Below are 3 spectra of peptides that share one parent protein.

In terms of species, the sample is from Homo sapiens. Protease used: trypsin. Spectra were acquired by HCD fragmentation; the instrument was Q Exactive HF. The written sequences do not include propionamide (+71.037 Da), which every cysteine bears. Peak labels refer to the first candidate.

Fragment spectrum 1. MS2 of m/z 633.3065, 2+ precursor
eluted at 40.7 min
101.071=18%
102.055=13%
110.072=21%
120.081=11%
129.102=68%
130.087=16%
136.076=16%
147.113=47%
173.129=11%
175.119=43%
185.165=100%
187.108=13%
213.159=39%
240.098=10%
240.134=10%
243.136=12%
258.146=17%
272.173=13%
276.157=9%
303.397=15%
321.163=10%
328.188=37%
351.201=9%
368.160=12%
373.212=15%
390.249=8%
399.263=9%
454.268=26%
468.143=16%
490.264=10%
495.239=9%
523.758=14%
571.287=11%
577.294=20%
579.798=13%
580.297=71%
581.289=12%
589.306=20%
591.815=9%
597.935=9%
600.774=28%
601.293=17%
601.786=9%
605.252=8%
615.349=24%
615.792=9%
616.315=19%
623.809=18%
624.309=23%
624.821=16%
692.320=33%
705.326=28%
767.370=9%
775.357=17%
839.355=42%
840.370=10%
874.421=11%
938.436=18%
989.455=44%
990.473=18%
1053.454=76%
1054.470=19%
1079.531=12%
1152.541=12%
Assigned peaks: a2 185.165 | y9 1053.454 | y1-H2O 129.102 | y1 147.113 | y9-CH4SO 989.455 | y7 839.355 | b2 213.159 | b3 328.188 | y6 692.320 | p-H2O(2+) 624.309 | y5 577.294 | y8 938.436 | immonium Q 101.071 | y7-CH4SO 775.357 | y2-NH3 258.146 | y1-NH3 130.087 | y8-CH4SO 874.421 | y4 490.264
Proposed sequence: IVDVM[Oxidation]DSSQQK, probability 0.99

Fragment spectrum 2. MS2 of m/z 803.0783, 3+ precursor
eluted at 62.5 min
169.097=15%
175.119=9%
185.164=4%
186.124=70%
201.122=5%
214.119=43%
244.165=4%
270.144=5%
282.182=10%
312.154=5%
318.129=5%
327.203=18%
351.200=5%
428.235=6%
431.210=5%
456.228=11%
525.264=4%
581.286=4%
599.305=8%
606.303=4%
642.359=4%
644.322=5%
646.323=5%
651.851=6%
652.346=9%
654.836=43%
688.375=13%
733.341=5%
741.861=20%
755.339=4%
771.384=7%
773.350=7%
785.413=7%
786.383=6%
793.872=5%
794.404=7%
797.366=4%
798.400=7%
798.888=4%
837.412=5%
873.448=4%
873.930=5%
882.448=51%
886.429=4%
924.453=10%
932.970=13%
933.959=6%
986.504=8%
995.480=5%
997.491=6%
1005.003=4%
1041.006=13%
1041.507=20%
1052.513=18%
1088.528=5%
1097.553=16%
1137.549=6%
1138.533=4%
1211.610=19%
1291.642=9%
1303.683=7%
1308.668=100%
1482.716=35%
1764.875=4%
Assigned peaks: y11 1308.668 | a2 186.124 | y15(2+) 882.448 | b2 214.119 | y11(2+) 654.836 | y12 1482.716 | y12(2+) 741.861 | y18(2+) isotope 1041.507 | y10 1211.610 | b3 327.203 | y19(2+) 1097.553 | int(PA) 169.097 | y16(2+) 932.970 | y18(2+) 1041.006 | int(PAIC) 456.228 | y16-NH3(2+) 924.453 | int(PAI) 282.182 | y11-NH3 1291.642 | y8 986.504 | y13(2+) 798.400 | b8-H2O 794.404 | y17(2+) 997.491 | y19-H2O(2+) 1088.528 | int(LS) 201.122 | y15-NH3(2+) 873.930 | int(TPA) 270.144 | y11-NH3(2+) 646.323 | b6 644.322 | int(SET) 318.129 | int(LSET) 431.210 | y12-NH3(2+) 733.341 | y10(2+) 606.303 | y15-H2O(2+) 873.448 | y2 244.165 | y5 642.359 | b5-H2O 525.264
Proposed sequence: NVLSETPAICPPQNTENQRPK, probability 0.99

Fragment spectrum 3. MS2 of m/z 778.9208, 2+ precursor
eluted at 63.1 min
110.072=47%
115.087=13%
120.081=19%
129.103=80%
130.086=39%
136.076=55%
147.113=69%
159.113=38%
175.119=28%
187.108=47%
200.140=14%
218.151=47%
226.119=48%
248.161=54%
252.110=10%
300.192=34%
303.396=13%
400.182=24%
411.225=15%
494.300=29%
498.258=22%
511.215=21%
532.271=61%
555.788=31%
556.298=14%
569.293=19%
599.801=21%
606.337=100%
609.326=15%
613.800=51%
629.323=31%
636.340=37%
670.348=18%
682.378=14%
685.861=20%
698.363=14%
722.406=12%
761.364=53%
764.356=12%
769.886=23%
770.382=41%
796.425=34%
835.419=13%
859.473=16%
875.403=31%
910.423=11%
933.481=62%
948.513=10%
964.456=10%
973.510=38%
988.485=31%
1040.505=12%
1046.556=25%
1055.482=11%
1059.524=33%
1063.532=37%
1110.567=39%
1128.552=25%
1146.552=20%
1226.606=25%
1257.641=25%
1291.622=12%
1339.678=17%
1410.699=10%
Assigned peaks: y1-H2O 129.103 | y1 147.113 | b9(2+) 532.271 | immonium Y 136.076 | b10(2+) 613.800 | b2 187.108 | immonium H 110.072 | y2 218.151 | y1-NH3 130.086 | y9 1110.567 | y8 973.510 | a2 159.113 | b9 1063.532 | b3 300.192 | y10(2+) 629.323 | y9(2+) 555.788 | y4 494.300 | y10 1257.641 | b10 1226.606 | y11(2+) 685.861 | immonium F 120.081 | b11(2+) 670.348 | b11 1339.678 | y7 859.473 | y5 609.326 | b6 698.363 | y2-H2O 200.140 | b7 835.419 | y6 722.406 | b8 948.513 | int(HN) 252.110
Proposed sequence: SVIFHNHLDYLAK, probability 0.99

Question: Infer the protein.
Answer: WD repeat and HMG-box DNA-binding protein 1 (WDHD1, O75717).

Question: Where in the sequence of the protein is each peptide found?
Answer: IVDVMDSSQQK (120-130), SVIFHNHLDYLAK (732-744), NVLSETPAICPPQNTENQRPK (999-1019).

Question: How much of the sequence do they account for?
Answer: 45/1129 residues (4%).